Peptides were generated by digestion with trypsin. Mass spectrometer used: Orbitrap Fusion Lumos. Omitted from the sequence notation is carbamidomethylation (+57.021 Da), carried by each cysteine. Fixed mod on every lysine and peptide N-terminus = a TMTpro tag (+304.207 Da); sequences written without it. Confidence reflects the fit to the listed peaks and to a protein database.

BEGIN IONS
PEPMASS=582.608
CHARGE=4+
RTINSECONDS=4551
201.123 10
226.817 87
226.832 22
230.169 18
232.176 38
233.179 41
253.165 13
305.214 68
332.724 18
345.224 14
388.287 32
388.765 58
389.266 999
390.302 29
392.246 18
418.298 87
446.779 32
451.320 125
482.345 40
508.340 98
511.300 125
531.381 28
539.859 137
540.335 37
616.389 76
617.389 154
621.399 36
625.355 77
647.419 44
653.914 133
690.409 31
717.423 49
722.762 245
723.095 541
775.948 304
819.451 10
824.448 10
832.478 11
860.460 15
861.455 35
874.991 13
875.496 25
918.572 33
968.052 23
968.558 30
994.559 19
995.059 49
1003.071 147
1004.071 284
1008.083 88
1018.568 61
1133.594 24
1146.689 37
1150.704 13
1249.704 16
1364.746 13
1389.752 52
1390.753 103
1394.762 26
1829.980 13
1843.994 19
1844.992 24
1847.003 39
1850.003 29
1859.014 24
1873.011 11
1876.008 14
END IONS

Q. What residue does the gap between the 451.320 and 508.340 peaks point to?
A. Observed difference: 57.020. Matching residue: glycine (G). Residue mass: 57.021.

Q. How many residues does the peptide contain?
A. Its length is 12 residues.

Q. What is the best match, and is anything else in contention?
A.
1. ILKDLDEDIRGK | confident

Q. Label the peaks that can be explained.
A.
305.214	whole tag
332.724	y3 2+
389.266	y4 2+
390.302	a1
418.298	b1
446.779	y5 2+
451.320	y1
482.345	b3 2+
508.340	y2
511.300	y6 2+
531.381	b2
539.859	b4 2+
625.355	y8 2+
647.419	y3-NH3
653.914	b6 2+
775.948	b8 2+
1249.704	y8

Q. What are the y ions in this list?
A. y1, y2, y3, y4, y5, y6 and y8.

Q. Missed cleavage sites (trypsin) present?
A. No cut occurred after K3 and R10, so the count is 2.

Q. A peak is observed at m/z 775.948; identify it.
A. What appears at m/z 775.948 is b8 2+, namely the first 8 residues (ILKDLDED), charge 2+.